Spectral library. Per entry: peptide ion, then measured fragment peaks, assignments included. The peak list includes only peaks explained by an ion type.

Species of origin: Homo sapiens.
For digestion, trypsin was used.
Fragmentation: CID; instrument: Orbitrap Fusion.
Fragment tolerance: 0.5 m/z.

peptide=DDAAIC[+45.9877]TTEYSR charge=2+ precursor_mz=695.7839
302.1(16.8) b3
373.1(34.8) b4
425.4(12.4) y3
458.3(4.0) a5
468.3(4.2) b5-H2O
486.2(39.1) b5
554.3(13.6) y4
635.2(10.5) b6
655.2(11.8) y5
656.3(3.7) y5 iso1
686.8(43.9) precursor-H2O++
736.2(5.8) b7
738.3(4.2) y6-H2O
756.3(11.9) y6
837.4(6.2) b8
887.4(3.7) y7-H2O
905.5(100.0) y7
948.3(4.6) b9-H2O
1018.4(26.4) y8
1019.5(6.1) y8 iso1
1089.4(6.4) y9
Confidence in the match: 99%